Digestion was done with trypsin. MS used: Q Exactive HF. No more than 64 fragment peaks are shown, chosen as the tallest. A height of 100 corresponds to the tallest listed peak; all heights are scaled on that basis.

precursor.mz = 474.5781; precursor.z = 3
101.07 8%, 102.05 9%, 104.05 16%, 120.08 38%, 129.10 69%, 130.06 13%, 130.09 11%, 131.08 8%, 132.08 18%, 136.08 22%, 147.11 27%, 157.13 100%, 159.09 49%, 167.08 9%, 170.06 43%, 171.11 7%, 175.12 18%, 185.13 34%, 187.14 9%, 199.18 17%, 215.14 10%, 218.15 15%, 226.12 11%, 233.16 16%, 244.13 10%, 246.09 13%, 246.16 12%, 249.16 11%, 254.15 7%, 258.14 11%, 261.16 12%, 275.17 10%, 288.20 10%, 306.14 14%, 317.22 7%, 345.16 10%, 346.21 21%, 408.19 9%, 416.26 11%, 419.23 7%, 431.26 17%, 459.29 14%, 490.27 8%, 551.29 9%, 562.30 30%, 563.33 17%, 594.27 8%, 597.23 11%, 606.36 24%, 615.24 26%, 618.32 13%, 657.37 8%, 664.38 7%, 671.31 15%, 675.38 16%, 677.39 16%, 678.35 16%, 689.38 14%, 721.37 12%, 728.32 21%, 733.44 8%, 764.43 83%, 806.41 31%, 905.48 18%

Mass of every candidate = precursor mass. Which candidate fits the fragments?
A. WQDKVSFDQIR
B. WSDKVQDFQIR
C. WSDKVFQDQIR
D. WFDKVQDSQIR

B; WSDKVQDFQIR.

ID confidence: 99%
Assigned peaks: 175.12 y(1), 288.20 y(2), 416.26 y(3), 563.33 y(4), 678.35 y(5), 806.41 y(6), 905.48 y(7), 618.32 y(10)^2, 101.07 Q immonium, 120.08 F immonium, 159.09 W immonium